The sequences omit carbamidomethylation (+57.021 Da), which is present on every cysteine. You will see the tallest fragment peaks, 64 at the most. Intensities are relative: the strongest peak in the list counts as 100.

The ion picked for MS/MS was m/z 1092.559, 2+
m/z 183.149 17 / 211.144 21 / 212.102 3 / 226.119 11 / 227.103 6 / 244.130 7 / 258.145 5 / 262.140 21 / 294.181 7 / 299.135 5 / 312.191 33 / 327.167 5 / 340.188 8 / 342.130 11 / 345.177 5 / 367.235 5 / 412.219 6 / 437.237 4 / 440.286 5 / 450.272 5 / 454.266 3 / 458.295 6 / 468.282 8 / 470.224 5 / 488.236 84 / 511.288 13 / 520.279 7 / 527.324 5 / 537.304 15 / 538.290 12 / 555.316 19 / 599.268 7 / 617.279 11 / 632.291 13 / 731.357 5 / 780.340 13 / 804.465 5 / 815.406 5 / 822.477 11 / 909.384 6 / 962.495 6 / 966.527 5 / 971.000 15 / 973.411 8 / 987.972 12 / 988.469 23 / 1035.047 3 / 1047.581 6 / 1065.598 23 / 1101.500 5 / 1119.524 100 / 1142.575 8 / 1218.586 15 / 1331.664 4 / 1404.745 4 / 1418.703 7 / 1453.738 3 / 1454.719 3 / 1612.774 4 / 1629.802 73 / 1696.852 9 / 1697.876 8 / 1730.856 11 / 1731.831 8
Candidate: DKPLTPNSLVPLEYEPEDK (confidence 0.99)
Molecular formula: C98H154N22O34
Calculated mass: 2183.0998 Da
Intensity explained: 81%
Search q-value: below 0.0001
Stretches of unproven order: P3-L4, P6-N7, P11-L12, P16-E17, D18-K19
Assigned peaks:
- 183.149: int PL-28
- 211.144: int PL
- 212.102: int PN
- 226.119: b2-18
- 227.103: b2-17
- 244.130: b2
- 262.140: y2
- 294.181: int PLT-18
- 299.135: int PNS
- 312.191: int PLT
- 340.188: int PLE
- 342.130: int PED
- 412.219: int PNSL
- 437.237: b4-17
- 440.286: int KPLT
- 454.266: b4
- 470.224: y4-18
- 488.236: y4
- 511.288: int PNSLV
- 537.304: b5-18
- 538.290: b5-17
- 555.316: b5
- 599.268: y5-18
- 617.279: y5
- 632.291: int PLEYE
- 780.340: y6
- 815.406: y14^2+
- 909.384: y7
- 962.495: y17-17^2+
- 966.527: b9
- 971.000: y17^2+
- 1035.047: y18^2+
- 1047.581: b10-18
- 1065.598: b10
- 1101.500: y9-18
- 1119.524: y9
- 1218.586: y10
- 1331.664: y11
- 1418.703: y12
- 1612.774: y14-17
- 1629.802: y14
- 1730.856: y15

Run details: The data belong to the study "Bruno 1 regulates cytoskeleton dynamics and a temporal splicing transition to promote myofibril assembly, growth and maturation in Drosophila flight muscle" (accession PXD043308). Derived from Drosophila melanogaster. The sample: material: flight muscle. Proteolysis was carried out with trypsin. The instrument was Q Exactive HF, and the fragmentation method was HCD.